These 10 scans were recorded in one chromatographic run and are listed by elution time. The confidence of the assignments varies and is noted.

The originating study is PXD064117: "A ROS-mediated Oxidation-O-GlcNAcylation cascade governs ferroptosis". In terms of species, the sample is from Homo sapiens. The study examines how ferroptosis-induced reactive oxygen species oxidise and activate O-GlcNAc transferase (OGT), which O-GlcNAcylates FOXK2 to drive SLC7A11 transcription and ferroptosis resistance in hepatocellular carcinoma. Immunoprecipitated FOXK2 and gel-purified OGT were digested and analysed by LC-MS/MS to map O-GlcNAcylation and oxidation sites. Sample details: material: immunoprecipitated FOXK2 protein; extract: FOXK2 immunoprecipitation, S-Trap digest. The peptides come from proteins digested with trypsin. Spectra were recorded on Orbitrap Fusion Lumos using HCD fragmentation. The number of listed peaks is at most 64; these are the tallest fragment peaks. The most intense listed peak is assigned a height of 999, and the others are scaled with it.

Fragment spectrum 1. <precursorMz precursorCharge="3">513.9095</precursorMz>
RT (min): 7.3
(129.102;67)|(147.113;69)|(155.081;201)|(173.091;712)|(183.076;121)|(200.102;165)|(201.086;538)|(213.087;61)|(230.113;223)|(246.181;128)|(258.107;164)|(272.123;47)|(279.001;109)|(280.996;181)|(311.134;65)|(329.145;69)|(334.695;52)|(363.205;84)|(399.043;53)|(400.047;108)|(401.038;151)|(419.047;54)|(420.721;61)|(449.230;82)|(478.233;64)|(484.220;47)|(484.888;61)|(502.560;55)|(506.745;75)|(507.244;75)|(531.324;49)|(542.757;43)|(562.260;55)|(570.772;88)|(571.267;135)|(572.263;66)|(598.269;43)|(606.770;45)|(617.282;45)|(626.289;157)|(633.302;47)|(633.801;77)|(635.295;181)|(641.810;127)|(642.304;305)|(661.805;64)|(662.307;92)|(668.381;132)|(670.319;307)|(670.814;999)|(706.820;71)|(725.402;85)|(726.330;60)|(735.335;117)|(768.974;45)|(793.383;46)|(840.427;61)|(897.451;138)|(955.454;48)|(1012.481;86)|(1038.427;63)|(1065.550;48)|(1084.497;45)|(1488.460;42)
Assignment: AEAQENGD(cam)HREVK - tentative, 50% or AEAQENGDH(cam)REVK - speculative, 20% or something else - speculative, 30%
Annotation for the first candidate: 129.102: y1-H2O; 147.113: y1; 173.091: a2; 183.076: b2-H2O; 201.086: b2; 246.181: y2; 272.123: b3; 311.134: internal-EAQ-H2O; 329.145: internal-EAQ; 334.695: y5++; 420.721: y6++; 449.230: y7++; 531.324: y4; 562.260: y9-NH3++; 570.772: y9++; 626.289: y10-NH3++; 661.805: y11-NH3++; 662.307: y11-NH3++ isotope; 668.381: y5; 670.319: y11++; 726.330: y12-NH3++; 840.427: y6; 897.451: y7

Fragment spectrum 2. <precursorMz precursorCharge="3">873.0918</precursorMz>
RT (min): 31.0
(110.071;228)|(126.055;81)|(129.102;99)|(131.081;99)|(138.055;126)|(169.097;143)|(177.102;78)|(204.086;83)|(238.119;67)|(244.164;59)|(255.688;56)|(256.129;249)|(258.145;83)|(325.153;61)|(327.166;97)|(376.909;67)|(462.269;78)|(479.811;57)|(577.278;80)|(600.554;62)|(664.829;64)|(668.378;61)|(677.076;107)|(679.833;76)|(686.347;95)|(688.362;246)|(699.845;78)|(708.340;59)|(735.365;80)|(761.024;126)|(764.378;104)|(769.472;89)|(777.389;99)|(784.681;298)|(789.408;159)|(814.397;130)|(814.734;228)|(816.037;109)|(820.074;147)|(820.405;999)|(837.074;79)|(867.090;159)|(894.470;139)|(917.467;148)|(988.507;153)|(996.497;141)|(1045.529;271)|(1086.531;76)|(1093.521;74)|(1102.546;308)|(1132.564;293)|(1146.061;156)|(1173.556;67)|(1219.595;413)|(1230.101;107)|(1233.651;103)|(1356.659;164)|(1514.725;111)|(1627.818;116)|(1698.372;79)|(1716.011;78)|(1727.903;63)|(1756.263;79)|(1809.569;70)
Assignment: SAPASPN(deam)HAGVLSAHSSGAQTPESLSR - good, 95%
Annotation: 110.071: H immonium; 131.081: a2; 169.097: internal-AP; 238.119: b3-H2O; 256.129: b3; 327.166: b4; 462.269: y4; 577.278: internal-PN(deam)HAGV; 688.362: y6; 699.845: b15++; 789.408: y7; 814.397: y16++; 820.405: y25+++; 867.090: parent-H2O+++; 917.467: y8; 988.507: y9; 996.497: y20++; 1045.529: y10; 1086.531: b12-NH3; 1093.521: y22-H2O++; 1102.546: y22++; 1132.564: y11; 1146.061: y23++; 1173.556: b13-NH3; 1219.595: y12; 1230.101: y25++; 1356.659: y13; 1514.725: y15; 1627.818: y16

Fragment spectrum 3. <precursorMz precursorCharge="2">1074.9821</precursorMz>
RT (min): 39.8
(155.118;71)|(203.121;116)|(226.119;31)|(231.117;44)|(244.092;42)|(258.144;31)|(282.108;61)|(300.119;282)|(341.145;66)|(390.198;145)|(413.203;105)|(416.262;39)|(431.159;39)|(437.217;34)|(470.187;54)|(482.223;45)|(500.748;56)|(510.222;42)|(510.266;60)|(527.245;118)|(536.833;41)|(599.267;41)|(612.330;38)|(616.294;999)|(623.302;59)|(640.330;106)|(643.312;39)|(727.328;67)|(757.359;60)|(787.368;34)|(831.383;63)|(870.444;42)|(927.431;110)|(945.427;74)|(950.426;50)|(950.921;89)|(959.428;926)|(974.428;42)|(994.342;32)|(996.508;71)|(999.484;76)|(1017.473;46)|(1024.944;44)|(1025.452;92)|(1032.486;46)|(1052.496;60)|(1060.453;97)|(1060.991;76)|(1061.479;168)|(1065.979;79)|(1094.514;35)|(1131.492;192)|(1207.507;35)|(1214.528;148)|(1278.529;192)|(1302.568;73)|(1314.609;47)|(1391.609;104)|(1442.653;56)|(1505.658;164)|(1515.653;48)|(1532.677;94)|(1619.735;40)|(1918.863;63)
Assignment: VMPSDLNLM(ox)ADNSQPENEK via the M+1 peak - firm, 99%
Annotation: 203.121: a2; 226.119: internal-QP; 231.117: b2; 244.092: internal-EN; 258.144: y2-H2O; 282.108: internal-PSD-H2O; 300.119: internal-PSD; 341.145: internal-PEN; 390.198: y3; 413.203: internal-PSDL; 431.159: internal-MPSD; 470.187: internal-PENE; 527.245: internal-PSDLN; 599.267: y5-NH3; 616.294: y5; 640.330: internal-PSDLNL; 643.312: b6; 727.328: y6-NH3; 757.359: b7; 831.383: y7; 870.444: b8; 927.431: y17-CH4SO++; 945.427: y8; 950.426: y17-H2O++; 950.921: y17-NH3++; 959.428: y17++; 1017.473: b9; 1024.944: y18++; 1025.452: y18++ isotope; 1060.453: y9; 1065.979: parent-NH3++; 1131.492: y10; 1214.528: y11-CH4SO; 1278.529: y11; 1391.609: y12; 1505.658: y13; 1515.653: b14-NH3; 1532.677: b14

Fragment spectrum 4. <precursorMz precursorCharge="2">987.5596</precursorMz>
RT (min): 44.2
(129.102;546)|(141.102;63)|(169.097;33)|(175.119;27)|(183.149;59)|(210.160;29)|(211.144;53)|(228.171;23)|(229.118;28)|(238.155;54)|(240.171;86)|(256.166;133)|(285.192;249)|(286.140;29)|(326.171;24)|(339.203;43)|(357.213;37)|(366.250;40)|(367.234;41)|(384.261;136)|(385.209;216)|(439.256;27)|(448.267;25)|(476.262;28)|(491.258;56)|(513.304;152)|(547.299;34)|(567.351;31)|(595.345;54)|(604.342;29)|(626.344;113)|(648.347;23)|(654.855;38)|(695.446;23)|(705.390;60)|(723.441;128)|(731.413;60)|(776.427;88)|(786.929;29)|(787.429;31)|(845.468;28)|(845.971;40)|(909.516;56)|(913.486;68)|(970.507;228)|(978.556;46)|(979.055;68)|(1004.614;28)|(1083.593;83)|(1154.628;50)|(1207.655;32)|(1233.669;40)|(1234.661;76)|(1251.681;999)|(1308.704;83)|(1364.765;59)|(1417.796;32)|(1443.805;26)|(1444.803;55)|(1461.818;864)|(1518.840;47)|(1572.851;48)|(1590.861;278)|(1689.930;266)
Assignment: (cam)-VKVEPIPAIGHATLGTASR - good, 90%
Annotation: 129.102: a1; 141.102: internal-PA-CO; 169.097: internal-PA; 175.119: y1; 183.149: internal-PI-CO; 211.144: internal-PI; 228.171: internal-KV; 229.118: internal-VE; 285.192: b2; 326.171: internal-VEP; 339.203: internal-PAIG; 357.213: internal-KVE; 366.250: b3-H2O; 367.234: b3-NH3; 384.261: b3; 439.256: internal-VEPI; 476.262: internal-PAIGH; 491.258: y5; 513.304: b4; 547.299: internal-PAIGHA; 604.342: y6; 626.344: y13++; 695.446: a6; 705.390: y7; 723.441: b6; 731.413: y15++; 776.427: y8; 786.929: y16-H2O++; 787.429: y16-H2O++ isotope; 845.468: y17++; 845.971: y17++ isotope; 909.516: y18++; 913.486: y9; 970.507: y10; 978.556: parent-H2O++; 979.055: parent-NH3++; 1004.614: b9; 1083.593: y11; 1154.628: y12; 1233.669: y13-H2O; 1234.661: y13-NH3; 1251.681: y13; 1364.765: y14; 1443.805: y15-H2O; 1444.803: y15-NH3; 1461.818: y15; 1572.851: y16-H2O; 1590.861: y16; 1689.930: y17

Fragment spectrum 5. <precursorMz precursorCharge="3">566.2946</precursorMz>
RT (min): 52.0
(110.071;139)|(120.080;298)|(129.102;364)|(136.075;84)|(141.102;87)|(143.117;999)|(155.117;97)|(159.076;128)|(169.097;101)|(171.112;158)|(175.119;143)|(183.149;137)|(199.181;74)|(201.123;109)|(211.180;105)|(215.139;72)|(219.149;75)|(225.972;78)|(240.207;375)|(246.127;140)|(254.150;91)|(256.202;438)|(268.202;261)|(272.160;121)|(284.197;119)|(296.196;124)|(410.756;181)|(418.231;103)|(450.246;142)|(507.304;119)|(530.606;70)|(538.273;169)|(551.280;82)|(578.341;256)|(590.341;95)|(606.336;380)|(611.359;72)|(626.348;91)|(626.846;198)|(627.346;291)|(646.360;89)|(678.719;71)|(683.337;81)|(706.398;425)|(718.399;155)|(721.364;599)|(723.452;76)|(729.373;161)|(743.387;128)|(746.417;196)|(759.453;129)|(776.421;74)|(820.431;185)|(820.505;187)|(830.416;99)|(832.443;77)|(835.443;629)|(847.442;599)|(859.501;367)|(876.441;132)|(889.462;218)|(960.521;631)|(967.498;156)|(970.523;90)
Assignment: C(cam)LGKNGVFVDGVFQR via the M+1 peak - good, 90%
Annotation: 120.080: F immonium; 175.119: y1; 246.127: a2; 450.246: y3; 606.336: y5; 721.364: y6; 729.373: b7; 820.431: y7; 876.441: b8; 967.498: y8

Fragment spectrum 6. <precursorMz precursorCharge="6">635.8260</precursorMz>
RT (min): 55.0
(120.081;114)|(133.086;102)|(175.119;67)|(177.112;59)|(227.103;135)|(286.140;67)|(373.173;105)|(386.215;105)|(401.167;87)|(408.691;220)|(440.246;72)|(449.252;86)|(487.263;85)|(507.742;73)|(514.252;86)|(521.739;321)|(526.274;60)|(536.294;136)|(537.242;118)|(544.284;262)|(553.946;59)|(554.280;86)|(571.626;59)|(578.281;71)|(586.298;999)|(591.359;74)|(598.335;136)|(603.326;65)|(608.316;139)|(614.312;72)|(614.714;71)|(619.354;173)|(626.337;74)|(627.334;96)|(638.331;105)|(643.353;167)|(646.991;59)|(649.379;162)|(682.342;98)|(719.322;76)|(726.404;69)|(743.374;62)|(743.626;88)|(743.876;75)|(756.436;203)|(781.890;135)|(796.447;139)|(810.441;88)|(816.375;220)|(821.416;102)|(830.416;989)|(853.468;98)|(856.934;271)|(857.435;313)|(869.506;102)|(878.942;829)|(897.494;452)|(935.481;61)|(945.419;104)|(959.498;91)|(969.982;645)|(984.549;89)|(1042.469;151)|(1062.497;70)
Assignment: RHLEIFTPPGGGGHGGAAPELPPAQPRPDAGGDFYLR via the M+2 peak - good, 90%
Annotation: 120.081: F immonium; 175.119: y1; 227.103: internal-PE; 440.246: b7-H2O++; 449.252: b7++; 536.294: b4; 553.946: y15+++; 554.280: y15+++ isotope; 571.626: b18+++; 586.298: y16+++; 598.335: y4; 603.326: b11++; 646.991: b20+++; 649.379: b5; 682.342: y12++; 781.890: y14++; 796.447: b6; 821.416: b17++; 830.416: y15++; 856.934: b18++; 857.435: b18++ isotope; 878.942: y16++; 897.494: b7; 935.481: y17++; 969.982: b20++

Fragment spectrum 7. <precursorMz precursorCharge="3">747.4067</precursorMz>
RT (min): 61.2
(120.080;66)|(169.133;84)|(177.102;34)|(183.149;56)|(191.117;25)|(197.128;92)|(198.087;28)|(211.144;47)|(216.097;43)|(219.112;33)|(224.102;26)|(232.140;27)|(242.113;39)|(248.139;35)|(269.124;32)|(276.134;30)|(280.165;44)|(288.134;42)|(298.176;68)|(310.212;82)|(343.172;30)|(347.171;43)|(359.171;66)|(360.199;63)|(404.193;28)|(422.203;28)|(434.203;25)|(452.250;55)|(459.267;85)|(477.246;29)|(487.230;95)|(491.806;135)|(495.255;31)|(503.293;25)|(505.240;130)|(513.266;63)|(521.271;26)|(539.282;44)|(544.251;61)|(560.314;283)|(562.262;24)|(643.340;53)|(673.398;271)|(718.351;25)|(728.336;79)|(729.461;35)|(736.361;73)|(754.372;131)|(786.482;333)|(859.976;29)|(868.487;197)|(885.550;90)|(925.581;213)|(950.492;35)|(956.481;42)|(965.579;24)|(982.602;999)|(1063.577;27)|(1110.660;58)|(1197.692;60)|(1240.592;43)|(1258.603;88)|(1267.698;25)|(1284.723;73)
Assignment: no reliable match

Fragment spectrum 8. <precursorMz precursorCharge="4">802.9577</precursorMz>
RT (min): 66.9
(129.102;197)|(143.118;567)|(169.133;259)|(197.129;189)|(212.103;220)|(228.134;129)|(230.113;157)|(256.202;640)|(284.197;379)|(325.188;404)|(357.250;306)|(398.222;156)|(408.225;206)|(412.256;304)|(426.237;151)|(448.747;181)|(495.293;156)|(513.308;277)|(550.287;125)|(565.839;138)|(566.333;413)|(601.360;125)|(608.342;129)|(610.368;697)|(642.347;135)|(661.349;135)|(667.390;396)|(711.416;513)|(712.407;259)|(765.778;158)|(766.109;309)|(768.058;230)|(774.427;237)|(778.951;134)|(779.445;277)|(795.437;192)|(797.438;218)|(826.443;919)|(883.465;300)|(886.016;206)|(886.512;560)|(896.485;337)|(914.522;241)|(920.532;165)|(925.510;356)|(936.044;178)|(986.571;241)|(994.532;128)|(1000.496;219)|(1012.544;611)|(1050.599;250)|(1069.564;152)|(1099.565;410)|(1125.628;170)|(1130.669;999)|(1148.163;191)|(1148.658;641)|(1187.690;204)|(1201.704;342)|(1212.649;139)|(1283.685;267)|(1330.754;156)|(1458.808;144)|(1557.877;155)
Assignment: (cam)-IIQTAQTTPVQTVTIVQQAPLGQHQLPIK - speculative, 35% or something else - fair, 65%
Annotation: 129.102: y1-H2O; 143.118: a1; 256.202: a2; 284.197: b2; 325.188: internal-PVQ; 357.250: y3; 412.256: b3; 426.237: internal-TPVQ; 495.293: b4-H2O; 513.308: b4; 565.839: y10++; 566.333: b5-H2O; 601.360: y11++; 765.778: y21+++; 766.109: y21+++ isotope; 778.951: y14++; 795.437: b7-H2O; 886.016: y16++; 896.485: b8-H2O; 920.532: y8; 1130.669: y10; 1148.163: y21++; 1201.704: y11

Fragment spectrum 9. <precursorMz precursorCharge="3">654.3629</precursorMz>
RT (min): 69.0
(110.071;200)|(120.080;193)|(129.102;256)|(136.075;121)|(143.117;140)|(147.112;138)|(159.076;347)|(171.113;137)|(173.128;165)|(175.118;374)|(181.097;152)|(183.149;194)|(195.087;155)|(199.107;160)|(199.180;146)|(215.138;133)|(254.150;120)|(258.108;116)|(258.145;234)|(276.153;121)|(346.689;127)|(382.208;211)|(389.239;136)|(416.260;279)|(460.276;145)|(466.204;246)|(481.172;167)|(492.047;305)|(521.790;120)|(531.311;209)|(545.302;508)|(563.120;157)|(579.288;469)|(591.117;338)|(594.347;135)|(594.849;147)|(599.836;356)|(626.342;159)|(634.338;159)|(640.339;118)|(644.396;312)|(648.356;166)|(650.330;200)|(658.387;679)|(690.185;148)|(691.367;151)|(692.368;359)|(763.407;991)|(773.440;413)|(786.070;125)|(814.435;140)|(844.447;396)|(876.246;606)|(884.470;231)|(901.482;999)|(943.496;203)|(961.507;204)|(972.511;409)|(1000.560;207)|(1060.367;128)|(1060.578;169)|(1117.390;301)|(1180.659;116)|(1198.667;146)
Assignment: GHVD(cam)ILAPTVQELAALEK - fair, 70% or something else - speculative, 30%
Annotation: 110.071: H immonium; 129.102: y1-H2O; 147.112: y1; 171.113: internal-PT-CO; 181.097: internal-PT-H2O; 195.087: b2; 199.107: internal-PT; 258.108: internal-QE; 258.145: y2-H2O; 276.153: y2; 346.689: b6++; 382.208: b7++; 389.239: y3; 460.276: y4; 466.204: b4; 521.790: b10-H2O++; 531.311: y5; 579.288: b5; 599.836: y11++; 626.342: y12-H2O++; 644.396: y6; 648.356: parent-H2O+++; 650.330: b12-H2O++; 692.368: b6; 763.407: b7; 773.440: y7; 884.470: y8-NH3; 943.496: b9-H2O; 961.507: b9; 1000.560: y9; 1060.578: b10; 1180.659: y11-H2O; 1198.667: y11

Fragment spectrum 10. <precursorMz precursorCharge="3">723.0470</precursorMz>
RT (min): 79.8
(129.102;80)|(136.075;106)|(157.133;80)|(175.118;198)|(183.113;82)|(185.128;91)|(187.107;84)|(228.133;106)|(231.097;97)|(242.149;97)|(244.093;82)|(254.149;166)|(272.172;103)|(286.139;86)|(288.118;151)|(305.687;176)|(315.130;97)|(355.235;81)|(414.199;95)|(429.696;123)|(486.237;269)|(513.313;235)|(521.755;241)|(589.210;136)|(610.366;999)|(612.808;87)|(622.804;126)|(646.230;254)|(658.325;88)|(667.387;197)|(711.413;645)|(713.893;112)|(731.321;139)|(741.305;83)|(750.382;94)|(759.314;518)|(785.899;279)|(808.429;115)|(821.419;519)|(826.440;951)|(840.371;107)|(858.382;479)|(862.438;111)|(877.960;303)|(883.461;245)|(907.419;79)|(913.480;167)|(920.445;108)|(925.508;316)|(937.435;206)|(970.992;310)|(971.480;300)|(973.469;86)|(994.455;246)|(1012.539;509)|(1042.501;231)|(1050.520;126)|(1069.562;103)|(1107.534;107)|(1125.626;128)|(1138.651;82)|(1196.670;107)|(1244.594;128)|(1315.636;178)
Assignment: TE(cam)DGEGIVIALSVDTPPAAVR - speculative, 35% or TED(cam)GEGIVIALSVDTPPAAVR - speculative, 20% or TEDGE(cam)GIVIALSVDTPPAAVR - speculative, 15% or something else - speculative, 30%
Annotation for the first candidate: 157.133: internal-IA-CO; 175.118: y1; 185.128: internal-IA; 187.107: internal-SV; 242.149: internal-AAV; 244.093: internal-GEG; 288.118: b2; 305.687: y6++; 513.313: y5; 589.210: b5; 610.366: y6; 646.230: b6; 711.413: y7; 731.321: a7; 741.305: b7-H2O; 759.314: b7; 808.429: y8-H2O; 826.440: y8; 840.371: b8-H2O; 858.382: b8; 925.508: y9; 1012.539: y10; 1042.501: b10; 1125.626: y11; 1196.670: y12